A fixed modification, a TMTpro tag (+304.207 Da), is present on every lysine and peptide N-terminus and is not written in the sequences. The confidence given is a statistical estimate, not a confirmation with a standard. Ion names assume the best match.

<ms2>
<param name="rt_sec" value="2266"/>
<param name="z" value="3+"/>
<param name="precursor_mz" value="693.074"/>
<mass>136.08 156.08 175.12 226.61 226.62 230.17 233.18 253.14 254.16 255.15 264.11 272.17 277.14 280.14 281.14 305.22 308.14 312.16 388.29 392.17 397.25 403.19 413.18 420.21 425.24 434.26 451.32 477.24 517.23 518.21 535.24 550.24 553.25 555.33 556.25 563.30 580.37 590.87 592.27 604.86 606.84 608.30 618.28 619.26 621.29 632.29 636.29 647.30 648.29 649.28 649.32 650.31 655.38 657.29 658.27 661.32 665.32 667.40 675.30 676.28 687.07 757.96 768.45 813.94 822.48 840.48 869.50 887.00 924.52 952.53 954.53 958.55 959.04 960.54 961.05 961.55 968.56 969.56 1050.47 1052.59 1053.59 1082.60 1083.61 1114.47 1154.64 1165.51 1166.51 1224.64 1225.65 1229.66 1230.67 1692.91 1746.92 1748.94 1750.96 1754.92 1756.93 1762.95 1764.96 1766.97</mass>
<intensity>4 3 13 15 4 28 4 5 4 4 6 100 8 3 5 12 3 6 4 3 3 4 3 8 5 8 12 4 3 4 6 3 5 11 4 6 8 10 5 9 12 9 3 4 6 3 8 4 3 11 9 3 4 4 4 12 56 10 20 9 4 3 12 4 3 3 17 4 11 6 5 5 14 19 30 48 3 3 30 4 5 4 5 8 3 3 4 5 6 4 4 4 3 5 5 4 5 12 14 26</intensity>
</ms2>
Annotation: y1 +K at 451.32; y2 +E at 580.37; y3 +S at 667.40; y4 +T at 768.45; y5 +T at 869.50; y6 +V at 968.56; y7 +N at 1082.60; y8 2+ +K at 757.96; y9 2+ +E at 822.48; b1 +E at 434.26; b2 +E at 563.30; b4 2+ +KN at 555.33; b5 2+ +V at 604.86; b6 2+ +T at 655.38; b9 2+ +TSE at 813.94; precursor-H2O 3+ at 687.07; whole tag at 305.22; y6 isotope at 969.56; y7 isotope at 1083.61
Proposed peptides:
#1 EEKNVTTSEK 90%
PTMs: only the fixed ones; Molecular formula: C71[13C]21H156N16[15N]6O30; Calculated mass: 2076.1884 Da; Matched intensity: 15%; Bonds covered: 9 of 9; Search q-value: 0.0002; Organism: Mus musculus; Observed mass: 2076.200 Da

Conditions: The origin of the sample is Mus musculus. Recorded for this sample: run type: fraction series; material: neocortex; fraction: basic pH fraction 64. Peptides were produced with trypsin as the protease. Fragmentation was carried out by HCD, with Orbitrap Exploris 480 as the instrument.